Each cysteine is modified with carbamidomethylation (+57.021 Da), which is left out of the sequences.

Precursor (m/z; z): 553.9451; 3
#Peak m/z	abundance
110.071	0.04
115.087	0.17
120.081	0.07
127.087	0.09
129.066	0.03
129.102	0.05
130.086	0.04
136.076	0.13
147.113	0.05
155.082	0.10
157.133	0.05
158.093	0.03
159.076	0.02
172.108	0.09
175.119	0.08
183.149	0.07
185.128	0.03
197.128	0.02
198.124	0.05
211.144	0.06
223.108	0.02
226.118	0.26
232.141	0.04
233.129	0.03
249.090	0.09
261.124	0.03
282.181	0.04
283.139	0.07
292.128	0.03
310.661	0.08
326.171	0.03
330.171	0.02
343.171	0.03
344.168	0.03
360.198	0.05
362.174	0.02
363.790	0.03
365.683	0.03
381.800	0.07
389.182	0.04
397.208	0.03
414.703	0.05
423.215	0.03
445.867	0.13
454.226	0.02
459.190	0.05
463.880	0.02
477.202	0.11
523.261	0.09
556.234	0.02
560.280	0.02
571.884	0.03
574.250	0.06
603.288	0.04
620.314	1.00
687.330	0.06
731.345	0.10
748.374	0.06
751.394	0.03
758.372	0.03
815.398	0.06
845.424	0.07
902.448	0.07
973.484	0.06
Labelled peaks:
175.119,y1 +R
232.141,y2 +G
360.198,y3 +Q
523.261,y4 +Y
620.314,y5 +P
310.661,y5²⁺
748.374,y6 +Q
845.424,y7 +P
423.215,y7²⁺
902.448,y8 +G
973.484,y9 +A
249.090,b2 +M[Oxidation]T
362.174,b3 +I
477.202,b4 +D
574.250,b5 +P
687.330,b6 +L
758.372,b7 +A
815.398,b8 +G
158.093,y1-NH3
343.171,y3-NH3
603.288,y5-NH3
731.345,y6-NH3
414.703,y7-NH3²⁺
344.168,b3-H2O
459.190,b4-H2O
751.394,b8-CH4SO
127.087,int GP-CO
129.066,int AG
155.082,int GP
157.133,int LA-CO
183.149,int PL-CO
185.128,int LA
198.124,int PQ-CO
211.144,int PL
226.118,int PQ
233.129,int PY-CO
261.124,int PY
282.181,int PLA
283.139,int GPQ
292.128,int YQ
326.171,int IDP
389.182,int QPY
397.208,int DPLA
136.076,immonium Y
Matches:
#1 M[Oxidation]TIDPLAGPQPYQGR, very strong
Molecular formula: C72H114N20O23S
Matched intensity: 78%
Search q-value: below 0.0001
Residues whose order the peaks leave open: M1-T2

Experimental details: Digested with trypsin. Instrument: Q Exactive; fragmentation: HCD.